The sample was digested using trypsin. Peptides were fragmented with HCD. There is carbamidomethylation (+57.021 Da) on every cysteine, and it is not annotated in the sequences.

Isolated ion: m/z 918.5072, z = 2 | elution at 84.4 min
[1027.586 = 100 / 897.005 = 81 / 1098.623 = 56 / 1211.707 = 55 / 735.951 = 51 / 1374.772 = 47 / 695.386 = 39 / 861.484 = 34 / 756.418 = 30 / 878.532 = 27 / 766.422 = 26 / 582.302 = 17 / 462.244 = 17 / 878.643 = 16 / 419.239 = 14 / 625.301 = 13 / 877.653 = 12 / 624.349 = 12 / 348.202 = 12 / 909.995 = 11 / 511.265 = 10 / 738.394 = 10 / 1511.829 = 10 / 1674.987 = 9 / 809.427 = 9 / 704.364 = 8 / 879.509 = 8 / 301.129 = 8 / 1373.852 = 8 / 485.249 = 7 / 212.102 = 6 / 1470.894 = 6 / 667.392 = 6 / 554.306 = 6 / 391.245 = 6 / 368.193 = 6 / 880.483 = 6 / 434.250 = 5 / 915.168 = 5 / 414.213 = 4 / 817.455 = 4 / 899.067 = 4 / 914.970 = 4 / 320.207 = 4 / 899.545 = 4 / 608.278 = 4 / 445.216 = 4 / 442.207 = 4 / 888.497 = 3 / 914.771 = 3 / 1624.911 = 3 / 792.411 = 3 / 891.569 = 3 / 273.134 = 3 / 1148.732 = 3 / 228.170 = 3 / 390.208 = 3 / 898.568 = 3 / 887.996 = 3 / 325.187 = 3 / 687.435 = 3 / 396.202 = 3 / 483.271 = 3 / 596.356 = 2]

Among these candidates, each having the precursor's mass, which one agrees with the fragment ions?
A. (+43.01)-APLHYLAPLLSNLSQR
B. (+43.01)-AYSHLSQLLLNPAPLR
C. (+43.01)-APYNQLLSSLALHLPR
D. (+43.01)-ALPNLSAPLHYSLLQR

Option: A; peptide: (+43.01)-APLHYLAPLLSNLSQR. b and y ion matches: 17 for A, 2 for B, 3 for C and 4 for D.

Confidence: firm, 99%
Interpreted peaks: 212.10 (b2); 273.13 (int. HY-CO); 301.13 (int. HY); 325.19 (b3); 348.20 (int. PLH); 390.21 (y3); 414.21 (int. LHY); 434.25 (a4); 462.24 (b4); 485.25 (int. HYLA); 511.27 (int. PLHY); 624.35 (int. PLHYL); 625.30 (b5); 695.39 (int. PLHYLA); 704.36 (y6); 738.39 (b6); 756.42 (y13²⁺); 809.43 (b7); 817.46 (y7); 861.48 (y15²⁺); 910.00 (prec-NH3²⁺); 1027.59 (y9); 1098.62 (y10); 1211.71 (y11); 1374.77 (y12); 1511.83 (y13); 1624.91 (y14)